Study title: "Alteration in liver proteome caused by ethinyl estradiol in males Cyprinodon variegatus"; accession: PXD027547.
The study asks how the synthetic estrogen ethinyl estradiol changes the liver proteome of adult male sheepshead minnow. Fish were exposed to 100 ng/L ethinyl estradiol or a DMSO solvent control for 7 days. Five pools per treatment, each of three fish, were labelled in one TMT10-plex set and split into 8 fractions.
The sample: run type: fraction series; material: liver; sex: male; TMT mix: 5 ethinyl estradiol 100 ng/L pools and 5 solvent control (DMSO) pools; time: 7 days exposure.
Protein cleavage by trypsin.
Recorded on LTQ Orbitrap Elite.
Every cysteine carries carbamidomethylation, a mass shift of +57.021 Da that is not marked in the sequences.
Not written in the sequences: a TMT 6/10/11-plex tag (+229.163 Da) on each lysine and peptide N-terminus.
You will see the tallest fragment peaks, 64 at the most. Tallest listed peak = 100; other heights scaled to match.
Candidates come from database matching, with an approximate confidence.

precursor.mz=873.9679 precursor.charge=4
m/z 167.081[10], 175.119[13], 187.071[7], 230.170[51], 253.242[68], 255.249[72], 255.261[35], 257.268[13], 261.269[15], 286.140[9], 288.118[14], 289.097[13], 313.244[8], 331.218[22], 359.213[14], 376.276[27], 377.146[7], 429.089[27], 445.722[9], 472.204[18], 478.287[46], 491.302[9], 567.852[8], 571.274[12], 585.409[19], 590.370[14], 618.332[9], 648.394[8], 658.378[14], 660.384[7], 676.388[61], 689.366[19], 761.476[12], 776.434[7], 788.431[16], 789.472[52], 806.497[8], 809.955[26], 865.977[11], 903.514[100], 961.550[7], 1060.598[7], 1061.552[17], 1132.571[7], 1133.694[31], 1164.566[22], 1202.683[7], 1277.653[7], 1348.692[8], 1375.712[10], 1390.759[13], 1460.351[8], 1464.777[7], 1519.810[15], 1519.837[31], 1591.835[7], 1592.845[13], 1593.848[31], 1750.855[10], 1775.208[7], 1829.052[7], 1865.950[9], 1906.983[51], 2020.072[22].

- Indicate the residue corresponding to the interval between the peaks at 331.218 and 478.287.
  Taking the difference yields 147.069, in agreement with phenylalanine (F), residue mass 147.068.

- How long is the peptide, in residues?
  The peptide is 26 residues long.

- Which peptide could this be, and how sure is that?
  1. TFPTINPSTGEVICQVAEADKADVDK (near certain)

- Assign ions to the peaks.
  903.514 [b6]; 676.388 [b4]; 789.472 [b5]; 1906.983 [y13]; 230.170 [tag ion]; 478.287 [b2]; 1133.694 [y6]; 1519.837 [y10]; 376.276 [y1]; 809.955 [y11^2]; 2020.072 [y14]; 331.218 [b1]; 472.204 [PSTGE internal]; 658.378 [b4-H2O]; 590.370 [y3]; 288.118 [TGE internal]; 289.097 [CQ internal]; 761.476 [a5]; 571.274 [PSTGEV internal]; 286.140 [PST internal]; 491.302 [y2]; 648.394 [a4]; 660.384 [y8^2]; 776.434 [y5]; 187.071 [GE internal]